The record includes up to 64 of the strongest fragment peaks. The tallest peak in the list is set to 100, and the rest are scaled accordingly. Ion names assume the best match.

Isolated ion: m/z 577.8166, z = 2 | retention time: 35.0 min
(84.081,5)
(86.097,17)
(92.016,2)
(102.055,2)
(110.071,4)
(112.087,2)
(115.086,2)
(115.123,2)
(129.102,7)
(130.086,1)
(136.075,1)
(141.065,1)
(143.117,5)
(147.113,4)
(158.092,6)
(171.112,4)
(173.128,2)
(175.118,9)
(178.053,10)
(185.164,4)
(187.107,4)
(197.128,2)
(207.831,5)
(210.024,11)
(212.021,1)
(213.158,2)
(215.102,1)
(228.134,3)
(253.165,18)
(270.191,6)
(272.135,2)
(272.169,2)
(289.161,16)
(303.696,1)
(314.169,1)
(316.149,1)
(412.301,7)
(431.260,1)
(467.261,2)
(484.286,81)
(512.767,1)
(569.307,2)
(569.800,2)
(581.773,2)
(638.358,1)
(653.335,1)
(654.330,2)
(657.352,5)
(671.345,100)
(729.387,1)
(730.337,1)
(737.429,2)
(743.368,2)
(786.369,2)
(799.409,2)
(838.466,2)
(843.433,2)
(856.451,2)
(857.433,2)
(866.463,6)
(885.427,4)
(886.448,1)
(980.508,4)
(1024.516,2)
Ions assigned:
175.118	y1
289.161	y3
671.345	y7
786.369	y8
885.427	y9
270.191	b2
484.286	b4
638.358	b6
737.429	b7
866.463	b8
980.508	b10
158.092	y1-NH3
272.135	y3-NH3
653.335	y7-H2O
1024.516	y10-NH3
512.767	y10-NH3++
253.165	b2-NH3
467.261	b4-NH3
569.307	parent-NH3++
187.107	int. VD-CO
215.102	int. VD
86.097	L/I immonium
102.055	E immonium
112.087	R-NH3 immonium
Best hit: IRVDPGVEGGR
Match probability: 99%
Mods: none | Calculated monoisotopic mass: 1153.6204 Da | Precursor error: -1.5 ppm | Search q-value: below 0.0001 | Source protein: Aspartate-semialdehyde dehydrogenase (asd, A0A9R0UE36)
Probable co-eluting peptide: GLGAGAAPEVGQK, 2+, precursor 577.81. Ions: y1 147.113, b2 171.112, b3 228.134, y4 431.260, y6 657.352, y9 856.451

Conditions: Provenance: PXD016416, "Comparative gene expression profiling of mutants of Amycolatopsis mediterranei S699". The sample originates from Amycolatopsis mediterranei S699. The sample: material: cells. The proteins were cleaved with trypsin. Note that the instrument was Q Exactive.